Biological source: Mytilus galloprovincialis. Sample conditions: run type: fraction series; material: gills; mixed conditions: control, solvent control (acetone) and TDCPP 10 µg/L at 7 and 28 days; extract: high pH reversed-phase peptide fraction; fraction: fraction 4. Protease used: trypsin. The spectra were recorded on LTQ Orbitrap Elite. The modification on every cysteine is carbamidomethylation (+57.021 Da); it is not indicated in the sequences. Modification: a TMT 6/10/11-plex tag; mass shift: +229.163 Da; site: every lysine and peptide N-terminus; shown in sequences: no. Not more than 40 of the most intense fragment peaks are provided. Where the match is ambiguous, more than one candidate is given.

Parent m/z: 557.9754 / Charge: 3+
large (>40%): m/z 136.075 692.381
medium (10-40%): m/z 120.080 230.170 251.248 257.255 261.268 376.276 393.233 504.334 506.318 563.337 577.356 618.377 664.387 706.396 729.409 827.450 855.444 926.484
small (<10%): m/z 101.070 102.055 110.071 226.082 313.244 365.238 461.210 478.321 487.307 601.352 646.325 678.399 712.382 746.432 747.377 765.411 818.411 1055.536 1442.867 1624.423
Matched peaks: 101.070 immonium Q | 102.055 immonium E | 136.075 immonium Y | 230.170 cleaved tag | 365.238 a(1)+ | 376.276 y(1)+ | 393.233 b(1)+ | 478.321 a(2)+ | 487.307 y(2)-NH3+ | 504.334 y(2)+ | 506.318 b(2)+ | 563.337 b(3)+ | 601.352 y(3)-NH3+ | 618.377 y(3)+ | 664.387 a(4)+ | 692.381 b(4)+ | 729.409 y(4)-NH3+ | 746.432 y(4)+ | 827.450 a(5)+ | 855.444 b(5)+ | 926.484 b(6)+
Assignment: YIGEYAQNQK - 0.99
Formula: C70[13C]8H120N16[15N]2O22
Monoisotopic mass: 1670.9034 Da
Precursor error: +0.6 ppm
Explained intensity: 70%
Cleavages seen: 9 of 9
From protein: Radial spoke head 1 homolog (MGAL_10B001811, A0A8B6D4J4)
Residues whose order the peaks leave open: none